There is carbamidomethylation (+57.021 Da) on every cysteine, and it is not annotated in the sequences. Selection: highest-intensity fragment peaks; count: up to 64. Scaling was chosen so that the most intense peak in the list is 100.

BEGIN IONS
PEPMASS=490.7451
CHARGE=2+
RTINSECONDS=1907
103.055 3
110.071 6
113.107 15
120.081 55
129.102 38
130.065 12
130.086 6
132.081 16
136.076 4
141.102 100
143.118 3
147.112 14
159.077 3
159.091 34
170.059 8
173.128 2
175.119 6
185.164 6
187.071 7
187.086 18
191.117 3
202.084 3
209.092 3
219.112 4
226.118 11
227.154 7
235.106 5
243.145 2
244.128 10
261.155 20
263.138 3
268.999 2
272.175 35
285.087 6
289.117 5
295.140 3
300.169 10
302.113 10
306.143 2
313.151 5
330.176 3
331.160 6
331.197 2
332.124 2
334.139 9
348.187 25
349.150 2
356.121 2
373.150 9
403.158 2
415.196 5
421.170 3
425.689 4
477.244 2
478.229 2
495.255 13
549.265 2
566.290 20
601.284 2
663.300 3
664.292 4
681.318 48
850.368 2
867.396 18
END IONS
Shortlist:
  IWDAFSNK (99%)
Modifications: none; Calculated mass: 979.4763 Da; Bonds covered: 7 of 7; Observed mass: 979.476 Da; Order taken from the database: none
Identified fragments:
m/z 120.081: Imm-F
m/z 129.102: y1-H2O
m/z 130.086: y1-NH3
m/z 147.112: y1
m/z 159.077: internal DA-CO
m/z 159.091: Imm-W
m/z 187.071: internal DA
m/z 191.117: internal AF-CO
m/z 202.084: internal SN
m/z 219.112: internal AF
m/z 235.106: internal FS
m/z 243.145: y2-H2O
m/z 244.128: y2-NH3
m/z 261.155: y2
m/z 272.175: a2
m/z 300.169: b2
m/z 302.113: internal WD
m/z 306.143: internal AFS
m/z 330.176: y3-H2O
m/z 331.160: y3-NH3
m/z 334.139: internal DAF
m/z 348.187: y3
m/z 349.150: internal FSN
m/z 373.150: internal WDA
m/z 415.196: b3
m/z 421.170: internal DAFS
m/z 425.689: y7-NH3 2+
m/z 477.244: y4-H2O
m/z 478.229: y4-NH3
m/z 495.255: y4
m/z 549.265: y5-NH3
m/z 566.290: y5
m/z 664.292: y6-NH3
m/z 681.318: y6
m/z 850.368: y7-NH3
m/z 867.396: y7

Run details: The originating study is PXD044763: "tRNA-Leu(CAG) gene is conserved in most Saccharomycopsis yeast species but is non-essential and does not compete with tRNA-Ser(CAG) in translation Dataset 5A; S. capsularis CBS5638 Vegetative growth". Species: Saccharomycopsis capsularis. The sample: strain: CBS5638; material: cells; time: 3 days (vegetative growth); medium: YPD agar. The proteins were cleaved with trypsin. Instrument = Q Exactive; fragmentation = HCD.